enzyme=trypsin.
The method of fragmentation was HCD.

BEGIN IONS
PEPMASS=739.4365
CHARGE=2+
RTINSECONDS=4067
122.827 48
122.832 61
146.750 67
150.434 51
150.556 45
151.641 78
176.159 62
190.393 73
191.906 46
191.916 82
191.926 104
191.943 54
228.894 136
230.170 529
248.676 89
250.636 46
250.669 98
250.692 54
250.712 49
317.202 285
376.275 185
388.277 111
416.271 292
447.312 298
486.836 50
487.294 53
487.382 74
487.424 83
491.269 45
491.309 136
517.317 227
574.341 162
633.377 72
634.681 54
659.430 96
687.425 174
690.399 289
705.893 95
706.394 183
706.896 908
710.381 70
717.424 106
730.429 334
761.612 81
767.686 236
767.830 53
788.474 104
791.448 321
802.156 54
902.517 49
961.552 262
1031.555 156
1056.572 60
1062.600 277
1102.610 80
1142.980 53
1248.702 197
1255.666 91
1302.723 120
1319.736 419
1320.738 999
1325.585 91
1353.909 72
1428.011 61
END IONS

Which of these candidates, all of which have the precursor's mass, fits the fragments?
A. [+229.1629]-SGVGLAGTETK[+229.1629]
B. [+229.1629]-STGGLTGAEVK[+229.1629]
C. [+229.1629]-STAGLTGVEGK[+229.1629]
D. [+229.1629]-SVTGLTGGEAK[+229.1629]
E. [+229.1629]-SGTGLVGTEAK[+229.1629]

D, namely [+229.1629]-SVTGLTGGEAK[+229.1629]. b and y ions matched in the spectrum: 3 for A, 3 for B, 3 for C, 15 for D and 6 for E.

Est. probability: 99%
Ion assignments:
  230.170 tag ion
  317.202 b1
  376.275 y1
  388.277 a2
  416.271 b2
  447.312 y2
  517.317 b3
  574.341 b4
  633.377 y4
  659.430 a5
  687.425 b5
  690.399 y5
  730.429 parent-18(2+)
  788.474 b6
  791.448 y6
  902.517 b8
  961.552 y8
  1031.555 b9
  1062.600 y9